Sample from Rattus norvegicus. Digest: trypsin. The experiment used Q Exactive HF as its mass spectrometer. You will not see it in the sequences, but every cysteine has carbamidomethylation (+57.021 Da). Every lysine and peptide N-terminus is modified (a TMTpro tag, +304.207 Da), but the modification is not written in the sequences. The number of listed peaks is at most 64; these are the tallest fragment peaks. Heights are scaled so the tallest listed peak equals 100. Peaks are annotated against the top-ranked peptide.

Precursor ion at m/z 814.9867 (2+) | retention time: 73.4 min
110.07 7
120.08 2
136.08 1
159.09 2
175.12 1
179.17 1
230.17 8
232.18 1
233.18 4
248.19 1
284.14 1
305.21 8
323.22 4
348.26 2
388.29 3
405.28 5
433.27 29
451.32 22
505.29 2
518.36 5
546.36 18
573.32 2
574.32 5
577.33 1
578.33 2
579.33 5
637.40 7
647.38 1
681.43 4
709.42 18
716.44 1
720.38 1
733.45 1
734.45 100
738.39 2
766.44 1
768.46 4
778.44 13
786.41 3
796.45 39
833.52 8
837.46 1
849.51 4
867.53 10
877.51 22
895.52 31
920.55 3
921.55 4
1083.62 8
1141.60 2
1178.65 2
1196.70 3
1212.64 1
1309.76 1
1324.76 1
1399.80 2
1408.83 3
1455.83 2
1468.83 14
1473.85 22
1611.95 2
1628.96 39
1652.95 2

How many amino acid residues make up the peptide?
8 residues.

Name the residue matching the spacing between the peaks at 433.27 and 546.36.
The gap is 113.09, which matches leucine or isoleucine (L/I), residue mass 113.08.

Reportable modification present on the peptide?
None.

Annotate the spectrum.
  451.32 y1
  637.40 y2
  734.45 y3
  833.52 y4
  920.55 y5
  1083.62 y6
  1196.70 y7
  433.27 b1
  546.36 b2
  709.42 b3
  796.45 b4
  895.52 b5
  1178.65 b7
  716.44 y3-H2O
  778.44 b4-H2O
  877.51 b5-H2O
  405.28 a1
  518.36 a2
  681.43 a3
  768.46 a4
  867.53 a5
  1628.96 precursor
  284.14 internal PW
  136.08 imm. Y
  159.09 imm. W
  305.21 whole tag
  921.55 y5 M+1

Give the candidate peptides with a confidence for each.
QIYSVPWK
Match confidence: 99%
Next best: none close

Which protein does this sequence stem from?
Cystatin-C (Cst3, P14841), residues 120 to 127.

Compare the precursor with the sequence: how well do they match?
Calculation gives m/z 814.9864, hence an error of +0.3 ppm.

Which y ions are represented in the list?
y1, y2, y3, y4, y5, y6 and y7.

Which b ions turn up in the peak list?
b1, b2, b3, b4, b5 and b7.